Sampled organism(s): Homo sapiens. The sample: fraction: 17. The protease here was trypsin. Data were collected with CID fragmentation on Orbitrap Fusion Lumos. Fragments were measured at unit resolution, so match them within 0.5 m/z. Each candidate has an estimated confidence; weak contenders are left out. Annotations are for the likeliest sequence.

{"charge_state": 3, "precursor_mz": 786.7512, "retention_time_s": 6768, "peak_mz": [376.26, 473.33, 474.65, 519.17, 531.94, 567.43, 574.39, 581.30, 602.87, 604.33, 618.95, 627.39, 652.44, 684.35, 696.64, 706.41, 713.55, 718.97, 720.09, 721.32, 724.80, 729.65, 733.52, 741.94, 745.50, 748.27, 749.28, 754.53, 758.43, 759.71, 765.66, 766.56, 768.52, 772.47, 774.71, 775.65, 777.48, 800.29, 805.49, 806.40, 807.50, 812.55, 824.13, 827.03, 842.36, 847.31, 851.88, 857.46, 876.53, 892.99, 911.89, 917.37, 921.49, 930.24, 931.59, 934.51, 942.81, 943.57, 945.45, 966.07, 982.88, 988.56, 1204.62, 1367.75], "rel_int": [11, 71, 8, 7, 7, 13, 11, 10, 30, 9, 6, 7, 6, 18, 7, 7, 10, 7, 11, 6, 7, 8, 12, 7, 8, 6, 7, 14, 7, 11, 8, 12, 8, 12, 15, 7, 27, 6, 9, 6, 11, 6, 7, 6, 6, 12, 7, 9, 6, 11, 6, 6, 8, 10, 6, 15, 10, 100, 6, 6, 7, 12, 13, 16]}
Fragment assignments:
376.26,y1
473.33,y2
567.43,b9++
574.39,y3
581.30,b3
602.87,b10++
604.33,y9-H2O++
627.39,y4-H2O
684.35,b11++
741.94,b12++
749.28,b5
768.52,b13-H2O++
777.48,b13++
805.49,y5
806.40,y5 isotope
857.46,b14++
876.53,y6
892.99,b15++
921.49,a7
934.51,b16-H2O++
943.57,b16++
1204.62,b10
1367.75,b11
Peptide matches: {"[+229.1629]-YSTPASLLAAYDAC[+57.0215]ATPK[+229.1629]": 0.99}
Modifications: a TMT 6/10/11-plex tag on the N-terminus, carbamidomethylation on C14 and a TMT 6/10/11-plex tag on K18 | Molecular formula: C100[13C]8H170N22[15N]2O32S | Share of listed intensity explained: 55% | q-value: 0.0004 | Source protein: Structure-specific endonuclease subunit MUS81 (MUS81, Q96NY9) | Residues: 497-514 | Species: Homo sapiens | Measured neutral mass: 2357.232 Da